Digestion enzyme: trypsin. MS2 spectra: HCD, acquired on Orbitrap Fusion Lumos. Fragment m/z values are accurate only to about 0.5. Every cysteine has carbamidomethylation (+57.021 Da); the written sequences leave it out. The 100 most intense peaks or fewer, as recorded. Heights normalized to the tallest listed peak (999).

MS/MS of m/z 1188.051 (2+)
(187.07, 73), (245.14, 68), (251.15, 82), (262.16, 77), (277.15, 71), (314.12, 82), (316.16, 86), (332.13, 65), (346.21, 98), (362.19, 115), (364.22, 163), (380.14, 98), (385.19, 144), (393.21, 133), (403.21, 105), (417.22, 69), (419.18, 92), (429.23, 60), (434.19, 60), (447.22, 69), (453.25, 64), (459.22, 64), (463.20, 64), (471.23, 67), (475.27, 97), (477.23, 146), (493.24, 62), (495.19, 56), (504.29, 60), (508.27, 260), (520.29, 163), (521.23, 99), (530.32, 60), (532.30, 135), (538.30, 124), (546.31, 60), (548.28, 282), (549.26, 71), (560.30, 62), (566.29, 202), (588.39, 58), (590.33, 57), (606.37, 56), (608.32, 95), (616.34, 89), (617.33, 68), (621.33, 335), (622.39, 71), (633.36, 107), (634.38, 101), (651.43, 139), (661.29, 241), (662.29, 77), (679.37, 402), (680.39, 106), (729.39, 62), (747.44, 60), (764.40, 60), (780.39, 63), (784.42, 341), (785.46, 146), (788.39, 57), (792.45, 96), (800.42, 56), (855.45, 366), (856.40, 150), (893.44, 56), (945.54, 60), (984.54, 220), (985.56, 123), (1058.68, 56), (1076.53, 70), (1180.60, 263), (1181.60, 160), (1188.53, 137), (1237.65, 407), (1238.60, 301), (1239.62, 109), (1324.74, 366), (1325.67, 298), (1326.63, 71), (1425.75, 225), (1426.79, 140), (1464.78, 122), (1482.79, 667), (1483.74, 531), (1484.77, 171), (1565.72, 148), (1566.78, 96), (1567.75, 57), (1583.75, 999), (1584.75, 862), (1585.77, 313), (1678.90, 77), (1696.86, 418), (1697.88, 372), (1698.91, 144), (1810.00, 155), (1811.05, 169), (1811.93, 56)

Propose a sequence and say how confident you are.
ADESYLITGTSGPVEAYLDMDK [confident]

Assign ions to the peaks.
b_2	187.07
y_2-17	245.14
y_2	262.16
b_3	316.16
b_4-18	385.19
y_3	393.21
b_4	403.21
y_4	508.27
a_5	538.30
b_5-18	548.28
b_5	566.29
y_5	621.33
y_5 iso1	622.39
a_6	651.43
b_6-18	661.29
b_6	679.37
b_6 iso1	680.39
a_7	764.40
y_6	784.42
y_6 iso1	785.46
b_7	792.45
y_7	855.45
y_7 iso1	856.40
b_8	893.44
y_8	984.54
y_8 iso1	985.56
y_10	1180.60
y_10 iso1	1181.60
y_11	1237.65
y_11 iso1	1238.60
y_12	1324.74
y_12 iso1	1325.67
y_13	1425.75
y_13 iso1	1426.79
y_14-18	1464.78
y_14	1482.79
y_14 iso1	1483.74
y_15-18	1565.72
y_15	1583.75
y_15 iso1	1584.75
y_16-18	1678.90
y_16	1696.86
y_16 iso1	1697.88
y_17	1810.00
y_17 iso1	1811.05

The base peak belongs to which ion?
That's y_15 at m/z 1583.75, in other words the last 15 residues (TGTSGPVEAYLDMDK), charge 1+.

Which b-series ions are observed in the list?
b2, b3, b4, b5, b6, b7 and b8.